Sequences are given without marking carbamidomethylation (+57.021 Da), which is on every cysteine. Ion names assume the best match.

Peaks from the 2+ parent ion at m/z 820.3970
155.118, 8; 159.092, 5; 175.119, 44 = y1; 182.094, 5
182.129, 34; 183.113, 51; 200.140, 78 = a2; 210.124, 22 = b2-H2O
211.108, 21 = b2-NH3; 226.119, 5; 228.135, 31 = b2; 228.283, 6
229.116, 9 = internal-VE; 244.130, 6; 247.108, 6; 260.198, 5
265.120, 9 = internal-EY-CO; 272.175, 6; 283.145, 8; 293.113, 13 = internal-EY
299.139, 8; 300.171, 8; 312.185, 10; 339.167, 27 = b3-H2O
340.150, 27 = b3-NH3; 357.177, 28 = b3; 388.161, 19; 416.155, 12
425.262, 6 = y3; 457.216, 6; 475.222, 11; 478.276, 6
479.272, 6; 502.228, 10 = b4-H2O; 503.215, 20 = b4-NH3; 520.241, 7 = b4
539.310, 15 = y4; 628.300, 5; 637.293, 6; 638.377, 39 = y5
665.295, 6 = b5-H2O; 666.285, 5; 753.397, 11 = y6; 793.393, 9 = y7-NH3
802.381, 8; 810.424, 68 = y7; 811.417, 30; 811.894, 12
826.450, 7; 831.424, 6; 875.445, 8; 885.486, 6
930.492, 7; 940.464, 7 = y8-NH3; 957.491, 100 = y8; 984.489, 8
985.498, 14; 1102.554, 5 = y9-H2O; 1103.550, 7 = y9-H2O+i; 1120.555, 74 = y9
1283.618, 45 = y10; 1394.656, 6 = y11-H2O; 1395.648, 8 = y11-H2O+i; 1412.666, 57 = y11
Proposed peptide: QVEYYFGDVNLHR (confident, 99%)
Modifications: none | Chemical formula: C75H106N20O22 | Explained intensity: 69% | Bonds covered: 10 of 12 | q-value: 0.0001 | Protein match: La protein homolog (A0A8R1WIK7) | Location: 36-48 | Species: Bombyx mori | Measured neutral mass: 1638.779 Da

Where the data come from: The biological source of the sample is Bombyx mori. Experimental condition: material: whole animal; time: egg, freshly laid (white); stage: egg. Digestion enzyme: trypsin. Peptides were fragmented with HCD and the spectra were recorded on Orbitrap Exploris 480.